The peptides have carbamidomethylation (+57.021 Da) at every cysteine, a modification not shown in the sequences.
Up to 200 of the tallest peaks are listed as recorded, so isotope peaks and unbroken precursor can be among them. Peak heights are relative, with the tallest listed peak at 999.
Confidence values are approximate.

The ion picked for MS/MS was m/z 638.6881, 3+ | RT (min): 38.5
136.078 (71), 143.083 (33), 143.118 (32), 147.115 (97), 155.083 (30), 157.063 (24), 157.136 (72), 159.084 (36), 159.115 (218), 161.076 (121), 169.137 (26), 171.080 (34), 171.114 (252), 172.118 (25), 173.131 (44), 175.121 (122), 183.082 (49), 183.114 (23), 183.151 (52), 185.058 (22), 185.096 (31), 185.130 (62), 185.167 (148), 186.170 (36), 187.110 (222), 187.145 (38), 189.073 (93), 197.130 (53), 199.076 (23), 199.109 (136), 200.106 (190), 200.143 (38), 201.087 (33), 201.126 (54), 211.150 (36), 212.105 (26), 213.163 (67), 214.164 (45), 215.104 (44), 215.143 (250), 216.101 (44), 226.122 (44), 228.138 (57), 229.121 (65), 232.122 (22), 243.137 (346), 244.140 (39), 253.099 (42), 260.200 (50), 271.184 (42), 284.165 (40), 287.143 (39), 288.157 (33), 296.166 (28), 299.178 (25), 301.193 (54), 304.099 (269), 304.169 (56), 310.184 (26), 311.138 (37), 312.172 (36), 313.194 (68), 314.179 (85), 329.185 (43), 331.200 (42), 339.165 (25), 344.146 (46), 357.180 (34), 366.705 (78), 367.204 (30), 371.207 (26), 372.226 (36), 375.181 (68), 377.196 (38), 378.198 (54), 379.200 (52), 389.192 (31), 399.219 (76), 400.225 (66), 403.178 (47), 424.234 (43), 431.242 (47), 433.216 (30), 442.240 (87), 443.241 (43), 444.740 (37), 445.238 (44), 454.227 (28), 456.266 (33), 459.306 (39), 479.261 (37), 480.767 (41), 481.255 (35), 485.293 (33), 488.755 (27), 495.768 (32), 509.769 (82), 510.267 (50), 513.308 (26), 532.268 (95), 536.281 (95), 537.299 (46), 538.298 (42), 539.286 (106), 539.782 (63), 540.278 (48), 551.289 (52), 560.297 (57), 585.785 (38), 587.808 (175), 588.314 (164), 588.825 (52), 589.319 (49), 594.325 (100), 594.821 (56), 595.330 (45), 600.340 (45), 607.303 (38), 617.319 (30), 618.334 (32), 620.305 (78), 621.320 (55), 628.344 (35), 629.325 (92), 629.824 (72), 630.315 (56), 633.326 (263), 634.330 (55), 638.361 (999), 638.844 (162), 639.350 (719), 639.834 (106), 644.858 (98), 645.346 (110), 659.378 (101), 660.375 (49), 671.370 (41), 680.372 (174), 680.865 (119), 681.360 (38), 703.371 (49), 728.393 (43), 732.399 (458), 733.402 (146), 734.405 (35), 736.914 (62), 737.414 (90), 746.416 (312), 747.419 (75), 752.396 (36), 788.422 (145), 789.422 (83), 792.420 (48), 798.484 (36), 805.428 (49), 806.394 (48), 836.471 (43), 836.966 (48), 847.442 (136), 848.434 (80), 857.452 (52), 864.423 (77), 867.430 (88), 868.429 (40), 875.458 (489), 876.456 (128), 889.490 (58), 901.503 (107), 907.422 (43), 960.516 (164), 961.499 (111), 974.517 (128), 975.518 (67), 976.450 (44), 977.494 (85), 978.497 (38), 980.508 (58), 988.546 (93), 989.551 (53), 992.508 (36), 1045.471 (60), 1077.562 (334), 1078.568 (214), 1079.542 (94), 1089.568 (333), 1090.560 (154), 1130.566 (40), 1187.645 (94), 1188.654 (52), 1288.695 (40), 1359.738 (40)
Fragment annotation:
m/z 175.121: y1
m/z 215.143: a2
m/z 216.101: int. TGG
m/z 228.138: int. GGI
m/z 243.137: b2
m/z 244.140: b2+i
m/z 296.166: b3-H2O
m/z 313.194: int. AQI
m/z 314.179: b3
m/z 329.185: int. TGGI
m/z 366.705: y6^2
m/z 367.204: y6^2+i
m/z 399.219: y3
m/z 442.240: b4
m/z 443.241: b4+i
m/z 480.767: y8^2
m/z 536.281: y4
m/z 537.299: y9^2
m/z 594.325: y11^2
m/z 594.821: y11^2+i
m/z 644.858: y12^2
m/z 671.370: y13-H2O^2
m/z 680.372: y13^2
m/z 728.393: y14-NH3^2
m/z 732.399: y6
m/z 733.402: y6+i
m/z 734.405: y6+2i
m/z 736.914: y14^2
m/z 737.414: y14^2+i
m/z 792.420: y15-NH3^2
m/z 836.471: y16^2
m/z 836.966: y16^2+i
m/z 960.516: y8
m/z 1187.645: y11
m/z 1188.654: y11+i
m/z 1288.695: y12
m/z 1359.738: y13
Best candidate: LEAQIATGGIIDPVHSHR (0.99)
PTMs: none
Theoretical neutral mass: 1913.0119 Da
Cleavages seen: 12 of 17
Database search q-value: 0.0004
Observed mass: 1913.042 Da
Stretches of unproven order: L1-E2, I11-D12, P13-V14, S16-H17

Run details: The biological source of the sample is Homo sapiens. The sample: strain: HK-2; material: cells; treatment: sodium oxalate. The proteins underwent trypsin digestion. Peptides were fragmented with HCD and the spectra were recorded on Q Exactive.